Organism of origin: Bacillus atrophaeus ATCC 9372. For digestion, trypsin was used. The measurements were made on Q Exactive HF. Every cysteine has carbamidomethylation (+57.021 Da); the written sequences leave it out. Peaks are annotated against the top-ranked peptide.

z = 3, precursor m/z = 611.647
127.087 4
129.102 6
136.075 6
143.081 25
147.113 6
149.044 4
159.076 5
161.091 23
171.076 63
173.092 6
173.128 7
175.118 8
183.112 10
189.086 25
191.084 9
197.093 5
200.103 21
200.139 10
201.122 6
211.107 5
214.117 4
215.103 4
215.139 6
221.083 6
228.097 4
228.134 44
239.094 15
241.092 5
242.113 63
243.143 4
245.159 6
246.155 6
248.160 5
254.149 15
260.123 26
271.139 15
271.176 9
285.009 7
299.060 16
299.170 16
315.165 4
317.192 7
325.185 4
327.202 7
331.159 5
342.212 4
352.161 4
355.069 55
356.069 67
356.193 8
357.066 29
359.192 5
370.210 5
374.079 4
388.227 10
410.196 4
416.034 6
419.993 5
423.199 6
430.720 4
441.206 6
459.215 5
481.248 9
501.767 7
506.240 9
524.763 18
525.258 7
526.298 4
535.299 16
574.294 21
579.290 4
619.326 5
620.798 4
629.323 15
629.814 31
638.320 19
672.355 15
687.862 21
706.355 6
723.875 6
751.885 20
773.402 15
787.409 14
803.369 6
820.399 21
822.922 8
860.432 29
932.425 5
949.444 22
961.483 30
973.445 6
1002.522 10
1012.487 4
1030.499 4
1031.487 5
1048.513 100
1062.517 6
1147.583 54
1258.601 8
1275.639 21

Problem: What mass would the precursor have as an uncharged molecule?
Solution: 1831.919 Da; that is (m/z − 1.00728) times 3.

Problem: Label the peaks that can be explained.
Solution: y1 +R at 175.118, y2 +A at 246.155, y3 +A at 317.192, y4 +A at 388.227, y5 +F at 535.299, y6 +H at 672.355, y7 +T at 773.402, y8 +S at 860.432, y8(2+) at 430.720, y9 +T at 961.483, y9(2+) at 481.248, y10 +S at 1048.513, y10(2+) at 524.763, y11 +V at 1147.583, y11(2+) at 574.294, y12 +Q at 1275.639, y12(2+) at 638.320, y13(2+) +V at 687.862, y15(2+) +GA at 751.885, y16(2+) +A at 787.409, y17(2+) +A at 822.922, b2 +ST at 189.086, b3 +A at 260.123, b4 +A at 331.159, b6 +GA at 459.215, y10-18 at 1030.499, y10-17 at 1031.487, y12-18(2+) at 629.323, y12-17(2+) at 629.814, b2-18 at 171.076, b3-18 at 242.113, b6-18 at 441.206, a2 at 161.091, internal AA at 143.081, internal TA at 173.092, internal AAG at 200.103, internal VQ-28 at 200.139, internal AAA at 214.117, internal VQ at 228.134, internal AAGA at 271.139, internal AVQ at 299.170, internal QVS at 315.165, internal VQV at 327.202, internal GAVQ at 356.193

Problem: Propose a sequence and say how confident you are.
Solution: STAAGAVQVSTSTHFAAAR
Confidence in the match: 0.99
Not ruled out: n/a

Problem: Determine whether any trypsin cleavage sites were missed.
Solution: Count: 0.

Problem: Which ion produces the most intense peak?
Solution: m/z 1048.513 corresponds to y10, i.e. the last 10 residues (STSTHFAAAR), charge 1+.

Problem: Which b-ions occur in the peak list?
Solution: b2, b3, b4 and b6.